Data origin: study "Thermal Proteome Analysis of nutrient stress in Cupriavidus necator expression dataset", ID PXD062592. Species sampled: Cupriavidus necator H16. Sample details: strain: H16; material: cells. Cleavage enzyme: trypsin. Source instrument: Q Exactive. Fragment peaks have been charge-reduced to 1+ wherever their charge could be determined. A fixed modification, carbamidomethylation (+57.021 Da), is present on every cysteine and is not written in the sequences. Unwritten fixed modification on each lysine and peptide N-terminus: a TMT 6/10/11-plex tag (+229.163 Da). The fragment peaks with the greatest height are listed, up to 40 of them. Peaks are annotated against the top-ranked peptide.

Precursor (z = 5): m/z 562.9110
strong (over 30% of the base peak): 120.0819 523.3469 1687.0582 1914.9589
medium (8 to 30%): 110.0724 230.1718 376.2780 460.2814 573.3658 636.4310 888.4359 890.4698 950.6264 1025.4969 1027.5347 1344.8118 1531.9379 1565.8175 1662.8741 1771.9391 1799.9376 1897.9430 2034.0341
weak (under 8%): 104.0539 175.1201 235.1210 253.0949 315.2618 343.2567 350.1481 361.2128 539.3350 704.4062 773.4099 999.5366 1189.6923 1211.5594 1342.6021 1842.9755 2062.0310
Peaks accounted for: y1+ at 376.2780, y2+ at 523.3469, y3+ at 636.4310, b1+ at 361.2128, b2+ at 460.2814, b3+ at 573.3658, b4+ at 704.4062, b6+ at 890.4698, b7+ at 1027.5347, b12+ at 1565.8175, b13+ at 1662.8741, b14+ at 1799.9376, b15+ at 1914.9589, b16+ at 2062.0310, b15-NH3+ at 1897.9430, a7+ at 999.5366, a14+ at 1771.9391, a16+ at 2034.0341, int(HP) at 235.1210, int(DH) at 253.0949, int(DHP) at 350.1481, immonium M at 104.0539, immonium H at 110.0724, immonium F at 120.0819, cleaved tag at 230.1718
Sequences that fit: {"MVLMADHPVRGEPHDFIIFK": "99%"}
Mods: only the fixed ones; Calculated monoisotopic mass: 2809.5177 Da; Mass error: +0.3 ppm; Matched intensity: 69%; Cleavages seen: 14 of 19; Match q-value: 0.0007; Protein: Nitrous-oxide reductase (nosZ, Q59105); Protein's organism: Cupriavidus necator